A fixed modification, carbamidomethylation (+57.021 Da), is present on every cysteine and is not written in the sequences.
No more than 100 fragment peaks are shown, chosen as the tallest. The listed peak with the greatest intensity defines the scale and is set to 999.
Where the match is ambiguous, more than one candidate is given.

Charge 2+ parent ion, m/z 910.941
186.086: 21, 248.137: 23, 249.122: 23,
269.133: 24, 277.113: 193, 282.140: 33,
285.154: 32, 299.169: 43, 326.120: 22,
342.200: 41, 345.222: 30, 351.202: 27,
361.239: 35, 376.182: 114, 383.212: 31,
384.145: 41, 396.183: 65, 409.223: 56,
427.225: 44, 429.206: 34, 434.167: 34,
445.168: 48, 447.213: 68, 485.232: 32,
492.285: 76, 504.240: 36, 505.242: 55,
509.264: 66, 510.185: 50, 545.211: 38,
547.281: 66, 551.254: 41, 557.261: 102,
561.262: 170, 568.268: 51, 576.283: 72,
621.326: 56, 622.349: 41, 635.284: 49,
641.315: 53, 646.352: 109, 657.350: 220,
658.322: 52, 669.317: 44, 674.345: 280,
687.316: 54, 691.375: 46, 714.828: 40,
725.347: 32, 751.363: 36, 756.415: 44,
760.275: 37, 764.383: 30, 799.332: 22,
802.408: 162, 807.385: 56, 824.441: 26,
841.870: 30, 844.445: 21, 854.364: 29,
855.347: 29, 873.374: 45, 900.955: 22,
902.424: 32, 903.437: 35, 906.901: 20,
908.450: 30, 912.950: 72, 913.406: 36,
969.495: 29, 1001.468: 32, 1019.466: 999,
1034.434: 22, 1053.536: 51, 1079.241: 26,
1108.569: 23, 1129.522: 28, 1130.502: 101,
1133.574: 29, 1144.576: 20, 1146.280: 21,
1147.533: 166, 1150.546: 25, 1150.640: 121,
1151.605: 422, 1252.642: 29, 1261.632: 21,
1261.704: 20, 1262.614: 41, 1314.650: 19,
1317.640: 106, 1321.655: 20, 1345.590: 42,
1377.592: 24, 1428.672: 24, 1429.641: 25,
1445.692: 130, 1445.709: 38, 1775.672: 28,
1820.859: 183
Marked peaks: 186.086 = int. QG; 249.122 = a2; 277.113 = b2; 285.154 = int. VQG; 299.169 = int. QGL; 361.239 = y3; 376.182 = b3; 427.225 = int. QGLQ; 492.285 = y4; 504.240 = b4; 561.262 = b5; 621.326 = y5; 646.352 = a6; 674.345 = b6; 714.828 = y13-NH3(2+); 764.383 = y14-NH3(2+); 802.408 = b7; 807.385 = y7; 902.424 = p-NH3(2+); 1001.468 = y9-H2O; 1019.466 = y9; 1129.522 = y10-H2O; 1130.502 = y10-NH3; 1147.533 = y10; 1317.640 = y12; 1428.672 = y13-NH3; 1445.692 = y13; 1820.859 = p
Match: FEVQGLQPN[+0.9840]GEEMTLK (firm)
Calculated mass: 1819.8662 Da
Intensity explained: 50%
Backbone bonds with an ion: 10 of 15
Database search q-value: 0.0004
Order not fixed by the main ion series: F1-E2, P8-N9, G10-E11, T14-K16

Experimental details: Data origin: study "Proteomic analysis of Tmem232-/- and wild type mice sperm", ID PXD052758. Sample: Mus musculus. Recorded for this sample: material: sperm from caudal epididymis; time: 8 weeks old; multiplexed genotypes: Tmem232 knockout and wild type. Cleavage enzyme: trypsin. Acquisition instrument: timsTOF Pro. These are deconvoluted peaks, so an ion of higher charge, the precursor included, can appear at its 1+ m/z.